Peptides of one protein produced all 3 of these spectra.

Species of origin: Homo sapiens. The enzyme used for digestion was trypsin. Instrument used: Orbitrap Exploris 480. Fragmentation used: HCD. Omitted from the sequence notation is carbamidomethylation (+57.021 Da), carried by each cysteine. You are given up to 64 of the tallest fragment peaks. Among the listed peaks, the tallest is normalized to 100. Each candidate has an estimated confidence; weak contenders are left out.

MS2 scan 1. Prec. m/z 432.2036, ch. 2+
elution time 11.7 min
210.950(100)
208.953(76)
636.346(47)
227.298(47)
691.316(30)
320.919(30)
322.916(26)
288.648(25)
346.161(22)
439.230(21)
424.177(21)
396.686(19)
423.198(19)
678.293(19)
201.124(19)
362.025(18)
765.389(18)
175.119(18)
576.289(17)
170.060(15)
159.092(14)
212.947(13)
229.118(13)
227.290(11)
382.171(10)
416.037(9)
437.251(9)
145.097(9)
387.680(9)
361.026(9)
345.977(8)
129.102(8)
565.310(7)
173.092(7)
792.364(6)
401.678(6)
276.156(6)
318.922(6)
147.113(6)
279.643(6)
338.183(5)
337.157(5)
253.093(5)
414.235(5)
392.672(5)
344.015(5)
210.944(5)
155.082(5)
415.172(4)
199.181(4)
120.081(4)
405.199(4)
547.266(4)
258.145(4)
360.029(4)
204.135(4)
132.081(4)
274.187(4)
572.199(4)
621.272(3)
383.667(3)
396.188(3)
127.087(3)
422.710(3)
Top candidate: ATDHTYR
Match confidence: 0.99
Assignments: 691.316 [y5] | 288.648 [y4²⁺] | 346.161 [y5²⁺] | 439.230 [y3] | 396.686 [y6²⁺] | 423.198 [p-H2O²⁺] | 175.119 [y1] | 576.289 [y4] | 145.097 [a2] | 387.680 [y6-H2O²⁺] | 173.092 [b2] | 792.364 [y6] | 279.643 [y4-H2O²⁺] | 338.183 [y2] | 337.157 [y5-H2O²⁺] | 155.082 [b2-H2O]

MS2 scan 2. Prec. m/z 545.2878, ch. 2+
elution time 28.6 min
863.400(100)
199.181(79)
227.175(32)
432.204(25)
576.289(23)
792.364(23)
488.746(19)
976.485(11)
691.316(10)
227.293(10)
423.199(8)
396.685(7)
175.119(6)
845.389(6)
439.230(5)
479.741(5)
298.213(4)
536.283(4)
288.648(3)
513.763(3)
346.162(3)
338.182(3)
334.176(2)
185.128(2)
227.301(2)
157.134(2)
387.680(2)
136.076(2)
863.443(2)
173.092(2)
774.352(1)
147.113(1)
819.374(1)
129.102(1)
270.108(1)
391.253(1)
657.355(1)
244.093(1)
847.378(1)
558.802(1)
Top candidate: IIATDHTYR
Match confidence: 0.99
Assignments: 863.400 [y7] | 199.181 [a2] | 227.175 [b2] | 432.204 [y7²⁺] | 576.289 [y4] | 792.364 [y6] | 488.746 [y8²⁺] | 976.485 [y8] | 691.316 [y5] | 423.199 [y7-H2O²⁺] | 396.685 [y6²⁺] | 175.119 [y1] | 845.389 [y7-H2O] | 439.230 [y3] | 479.741 [y8-H2O²⁺] | 298.213 [b3] | 536.283 [p-H2O²⁺] | 288.648 [y4²⁺] | 346.162 [y5²⁺] | 338.182 [y2] | 185.128 [IA internal] | 157.134 [IA-CO internal] | 387.680 [y6-H2O²⁺] | 136.076 [imm(Y)] | 173.092 [AT internal] | 774.352 [y6-H2O]

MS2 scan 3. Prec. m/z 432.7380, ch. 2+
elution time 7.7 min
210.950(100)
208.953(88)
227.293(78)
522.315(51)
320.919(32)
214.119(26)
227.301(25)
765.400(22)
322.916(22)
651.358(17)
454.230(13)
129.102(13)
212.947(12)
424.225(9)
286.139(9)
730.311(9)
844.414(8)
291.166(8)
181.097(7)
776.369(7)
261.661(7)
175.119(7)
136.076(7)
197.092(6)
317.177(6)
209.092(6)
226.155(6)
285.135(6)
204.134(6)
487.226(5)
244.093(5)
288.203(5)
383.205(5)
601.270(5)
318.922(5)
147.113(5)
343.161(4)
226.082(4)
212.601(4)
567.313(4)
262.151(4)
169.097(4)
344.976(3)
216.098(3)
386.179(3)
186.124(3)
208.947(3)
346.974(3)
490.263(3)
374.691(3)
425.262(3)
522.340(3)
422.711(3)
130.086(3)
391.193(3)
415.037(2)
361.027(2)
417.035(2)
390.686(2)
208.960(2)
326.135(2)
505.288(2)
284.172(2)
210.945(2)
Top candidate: VNEPHIR
Match confidence: 0.99
Assignments: 522.315 [y4] | 214.119 [b2] | 765.400 [y6] | 651.358 [y5] | 424.225 [p-NH3²⁺] | 261.661 [y4²⁺] | 175.119 [y1] | 197.092 [b2-NH3] | 317.177 [y5-H2O²⁺] | 288.203 [y2] | 383.205 [y6²⁺] | 343.161 [b3] | 186.124 [a2] | 374.691 [y6-NH3²⁺] | 425.262 [y3] | 326.135 [b3-NH3] | 505.288 [y4-NH3]

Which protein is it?
Collagen alpha-1(VI) chain (COL6A1, P12109).

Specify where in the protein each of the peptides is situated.
IIATDHTYR (202-210), ATDHTYR (204-210), VNEPHIR (978-984).

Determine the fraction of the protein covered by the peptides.
That is 16 of 1028 residues, so 2%.